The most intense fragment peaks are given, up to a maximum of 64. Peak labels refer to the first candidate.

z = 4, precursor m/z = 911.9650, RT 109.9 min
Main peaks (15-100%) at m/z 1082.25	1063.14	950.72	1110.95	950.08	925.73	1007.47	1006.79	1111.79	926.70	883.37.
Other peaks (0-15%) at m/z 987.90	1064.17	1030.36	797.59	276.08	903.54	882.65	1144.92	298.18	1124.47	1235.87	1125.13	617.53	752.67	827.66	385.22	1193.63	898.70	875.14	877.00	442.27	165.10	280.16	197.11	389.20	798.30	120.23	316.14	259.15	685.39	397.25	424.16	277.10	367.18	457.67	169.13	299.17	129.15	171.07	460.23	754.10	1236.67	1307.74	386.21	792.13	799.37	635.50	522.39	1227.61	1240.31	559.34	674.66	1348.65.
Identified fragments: 522.39 (y10^2); 635.50 (y12^2 +PE); 752.67 (y14^2 +FS); 882.65 (y25^3); 987.90 (y28^3 +IAM); 1006.79 (y29^3 +G); 1030.36 (y30^3 +A); 1110.95 (y33^3 +SGP); 316.14 (b3 +[+42.0106]-ATT); 460.23 (b5 +SG); 685.39 (b8 +PAG); 1144.92 (b23^2); 1007.47 (y18-18^2); 197.11 (b2-18); 298.18 (b3-18); 385.22 (b4-18); 442.27 (b5-18); 950.08 (b20^2 or y27^3); 120.23 (immonium F); 386.21 (b4-18 isotope)
Sequences that fit:
  [+42.0106]-ATTSGPAGIAMGSVGSLLERQDFSPEELRAALAGSR (90%)
PTMs: acetylation on the N-terminus | Elemental formula: C154H254N46O54S | Calculated monoisotopic mass: 3643.8264 Da | Precursor mass error: +1.2 ppm | Explained intensity: 31% | Species: Mus musculus | Neutral mass: 3643.831 Da | Order taken from the database: A1-T3, S4-G5, I9-M11, G12-D22, P25-E26, E27-R36

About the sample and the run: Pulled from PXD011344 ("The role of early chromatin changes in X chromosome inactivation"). Sample origin: Mus musculus. Conditions of this sample: strain: TX1072 female embryonic stem cell line or derived clone; material: embryonic stem cell nuclear extract; extract: anti-FLAG immunoprecipitation, on-bead digest. The digestion used trypsin. Setup: Orbitrap Fusion, HCD. Fragment masses are of low resolution, good to about 0.5 m/z.